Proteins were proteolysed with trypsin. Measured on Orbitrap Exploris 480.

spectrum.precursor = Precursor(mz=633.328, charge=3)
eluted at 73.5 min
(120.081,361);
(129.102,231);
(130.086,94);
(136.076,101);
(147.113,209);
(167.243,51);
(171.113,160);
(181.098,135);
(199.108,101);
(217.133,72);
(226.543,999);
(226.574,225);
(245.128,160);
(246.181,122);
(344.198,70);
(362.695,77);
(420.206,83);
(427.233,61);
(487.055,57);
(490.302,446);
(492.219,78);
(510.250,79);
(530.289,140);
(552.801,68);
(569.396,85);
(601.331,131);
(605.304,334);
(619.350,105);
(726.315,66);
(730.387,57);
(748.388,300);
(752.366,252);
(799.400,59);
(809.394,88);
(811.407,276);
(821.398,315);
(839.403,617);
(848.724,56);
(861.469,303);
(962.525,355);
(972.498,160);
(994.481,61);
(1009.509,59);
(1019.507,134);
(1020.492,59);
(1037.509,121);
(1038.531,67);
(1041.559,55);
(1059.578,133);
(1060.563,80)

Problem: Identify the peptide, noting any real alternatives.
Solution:
1. IGRYDFSPTLEEPFVK (confidence 99%)

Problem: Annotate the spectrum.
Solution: 120.081 immonium F, 129.102 y(1)-H2O, 130.086 y(1)-NH3, 136.076 immonium Y, 147.113 y(1), 171.113 b(2), 181.098 internal-PT-H2O, 199.108 internal-PT, 217.133 internal-PF-CO, 245.128 internal-PF, 246.181 y(2), 344.198 internal-PFV, 420.206 b(7)++, 490.302 y(4), 492.219 internal-GRYD, 510.250 b(9)-H2O++, 530.289 y(9)++, 601.331 y(5)-H2O, 605.304 b(5), 619.350 y(5), 748.388 y(6), 752.366 b(6), 811.407 a(7), 821.398 b(7)-H2O, 839.403 b(7), 861.469 y(7), 962.525 y(8), 1009.509 a(9), 1019.507 b(9)-H2O, 1037.509 b(9), 1041.559 y(9)-H2O, 1059.578 y(9)